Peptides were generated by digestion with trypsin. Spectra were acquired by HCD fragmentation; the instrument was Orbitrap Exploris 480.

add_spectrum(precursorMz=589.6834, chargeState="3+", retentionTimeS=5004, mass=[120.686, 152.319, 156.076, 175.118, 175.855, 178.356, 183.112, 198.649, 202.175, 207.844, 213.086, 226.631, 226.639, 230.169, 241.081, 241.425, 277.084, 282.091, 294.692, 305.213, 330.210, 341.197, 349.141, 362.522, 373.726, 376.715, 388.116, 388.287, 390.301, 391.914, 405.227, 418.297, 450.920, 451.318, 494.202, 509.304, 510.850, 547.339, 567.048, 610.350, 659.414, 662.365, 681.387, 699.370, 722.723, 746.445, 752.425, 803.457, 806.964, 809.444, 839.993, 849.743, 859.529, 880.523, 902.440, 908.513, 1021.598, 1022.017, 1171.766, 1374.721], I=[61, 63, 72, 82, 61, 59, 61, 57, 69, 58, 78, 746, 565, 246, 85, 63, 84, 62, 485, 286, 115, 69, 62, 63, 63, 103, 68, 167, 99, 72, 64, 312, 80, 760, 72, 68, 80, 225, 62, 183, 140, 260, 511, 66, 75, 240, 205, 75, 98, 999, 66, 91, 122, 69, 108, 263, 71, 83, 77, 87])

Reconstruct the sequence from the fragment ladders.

In neutral form, the 3+ precursor at m/z 589.6834 has a mass of 1766.028 Da.

y-ion series, C-terminus onward, starting at 19.018 (water plus a proton):
y1 451.318: +432.300 = K(+304.21)
y3 659.414: +208.096 = possibly A + H
y4 746.445: +87.031 = S
y5 859.529: +113.084 = L/I
Final y -> MH+: 907.51 = a stretch that the mass alone does not identify

b ladder as read from the N-terminus, with a proton (1.007) as the base:
b2 509.304: +508.297 = possibly F + G, after taking off the terminal +304.21
b3 610.350: +101.046 = T
b4 681.387: +71.037 = A
b5 752.425: +71.038 = A
b6 809.444: +57.019 = G
b7 908.513: +99.069 = V
b8 1021.598: +113.085 = L/I

From these steps alone: {508.297}TAAGVLS{208.096}K(tmtpro). L = Leu or Ile.

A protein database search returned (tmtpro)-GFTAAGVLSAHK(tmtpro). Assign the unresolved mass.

Gap 508.297 -> (tmtpro)-GF (508.297)
Gap 208.096 -> AH (208.096)
The whole peptide comes to 1766.034 Da, against 1766.028 measured.

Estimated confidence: 0.99
Ion assignments: 294.69 [y2(2+)]; 305.21 [cleaved tag]; 330.21 [y3(2+)]; 373.73 [y4(2+)]; 451.32 [y1]; 509.30 [b2]; 610.35 [b3]; 659.41 [y3]; 681.39 [b4]; 746.45 [y4]; 752.43 [b5]; 809.44 [b6]; 859.53 [y5]; 880.52 [a7]; 908.51 [b7]; 1021.60 [b8]